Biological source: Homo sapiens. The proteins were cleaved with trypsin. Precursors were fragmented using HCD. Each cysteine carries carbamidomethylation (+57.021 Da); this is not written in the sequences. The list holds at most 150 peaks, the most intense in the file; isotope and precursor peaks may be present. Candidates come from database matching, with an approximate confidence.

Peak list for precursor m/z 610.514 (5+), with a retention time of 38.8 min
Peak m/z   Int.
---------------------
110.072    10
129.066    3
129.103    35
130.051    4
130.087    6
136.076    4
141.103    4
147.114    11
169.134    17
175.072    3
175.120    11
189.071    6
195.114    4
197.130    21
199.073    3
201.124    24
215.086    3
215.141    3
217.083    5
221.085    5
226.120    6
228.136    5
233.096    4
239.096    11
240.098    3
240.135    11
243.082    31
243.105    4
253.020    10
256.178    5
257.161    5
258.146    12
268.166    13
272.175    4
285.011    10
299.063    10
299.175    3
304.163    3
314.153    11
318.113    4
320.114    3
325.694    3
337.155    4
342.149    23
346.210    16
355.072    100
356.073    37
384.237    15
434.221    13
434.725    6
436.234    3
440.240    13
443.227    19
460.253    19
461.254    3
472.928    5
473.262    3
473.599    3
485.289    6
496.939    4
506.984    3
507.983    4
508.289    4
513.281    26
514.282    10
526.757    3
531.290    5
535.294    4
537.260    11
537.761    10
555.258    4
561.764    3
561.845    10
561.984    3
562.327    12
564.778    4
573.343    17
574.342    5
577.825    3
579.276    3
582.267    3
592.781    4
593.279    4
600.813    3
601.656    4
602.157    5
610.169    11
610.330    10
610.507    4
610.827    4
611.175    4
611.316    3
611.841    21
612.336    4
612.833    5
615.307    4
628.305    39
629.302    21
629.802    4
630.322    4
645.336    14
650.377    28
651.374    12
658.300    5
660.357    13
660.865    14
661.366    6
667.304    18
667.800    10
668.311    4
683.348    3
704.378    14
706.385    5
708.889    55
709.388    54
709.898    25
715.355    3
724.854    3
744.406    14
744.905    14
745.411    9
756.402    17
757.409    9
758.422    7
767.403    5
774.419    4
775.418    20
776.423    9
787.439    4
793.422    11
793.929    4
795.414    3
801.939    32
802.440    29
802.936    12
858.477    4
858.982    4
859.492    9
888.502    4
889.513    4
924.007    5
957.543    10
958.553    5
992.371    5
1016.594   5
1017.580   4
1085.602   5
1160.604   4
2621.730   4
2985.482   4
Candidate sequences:
1) RVQEDKEMGMEISENQKKLAMLNAQK, probability 0.99
Modifications: none | Formula: C126H218N38O43S3 | Cleavages seen: 18 of 25 | Protein match: Spermatogenesis-associated protein 13 (SPATA13, Q96N96) | Residues: 562-587 | Taxon: Homo sapiens | Measured neutral mass: 3047.534 Da
Identified fragments: b_5 = 628.31 | y_1-18 = 129.10 | y_14^2 = 801.94 | y_14^2+i = 802.44 | b_4 = 513.28 | y_7 = 775.42 | y_4 = 460.25 | b_7^2 = 443.23 | b_11^2 = 667.30 | y_5 = 573.34 | b_6 = 756.40 | y_3 = 346.21 | b_3 = 384.24 | y_6 = 704.38 | b_7-18^2 = 434.22 | y_2-17 = 258.15 | y_14^2+2i = 802.94 | y_14-17^2 = 793.42 | b_9^2 = 537.26 | y_1 = 147.11 | b_4+i = 514.28 | b_9^2+i = 537.76 | b_11^2+i = 667.80 | b_6+i = 757.41 | y_7+i = 776.42 | y_13^2 = 758.42 | y_1-17 = 130.09 | b_7-18^2+i = 434.73 | y_9 = 1016.59 | y_5+i = 574.34 | b_2 = 256.18 | b_11-18^2 = 658.30 | y_2-18 = 257.16 | y_15^2+i = 858.98 | y_14-17^2+i = 793.93 | y_8 = 888.50 | int. EMG = 318.11 | y_15^2 = 858.48 | y_4+i = 461.25 | int. LNA = 299.18